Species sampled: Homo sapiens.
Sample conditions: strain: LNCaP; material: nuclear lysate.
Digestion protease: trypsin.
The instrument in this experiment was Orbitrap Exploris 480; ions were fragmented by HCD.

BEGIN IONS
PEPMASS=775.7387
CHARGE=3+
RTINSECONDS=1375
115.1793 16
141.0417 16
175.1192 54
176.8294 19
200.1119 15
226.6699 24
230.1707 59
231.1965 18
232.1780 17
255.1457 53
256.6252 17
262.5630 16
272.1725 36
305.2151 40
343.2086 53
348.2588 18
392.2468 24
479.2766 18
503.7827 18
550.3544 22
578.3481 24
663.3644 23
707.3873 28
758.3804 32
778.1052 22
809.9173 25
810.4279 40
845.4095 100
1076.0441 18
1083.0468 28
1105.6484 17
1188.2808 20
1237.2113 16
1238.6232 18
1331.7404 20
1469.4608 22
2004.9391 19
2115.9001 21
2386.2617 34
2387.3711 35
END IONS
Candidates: {"[TMTpro]-SSVEPEK[TMTpro]DSGSAAEAPR": "99%"}
Formula: C85[13C]14H163N23[15N]4O36 | Monoisotopic mass: 2324.2105 Da | Precursor mass error: -7.0 ppm | Intensity explained: 47% | Source protein: SR-related and CTD-associated factor 4 (SCAF4, O95104) | Protein positions: 1131-1147 | Taxon: Homo sapiens | Residues whose order the peaks leave open: P5-D8, G10-E14
Identified fragments:
- 175.12: y1
- 255.15: y2-NH3
- 272.17: y2
- 305.22: cleaved tag
- 343.21: y3
- 392.25: b1
- 479.28: b2
- 550.35: a3
- 578.35: b3
- 707.39: b4
- 758.38: y8
- 809.92: y13++
- 845.41: y9
- 1076.04: b16++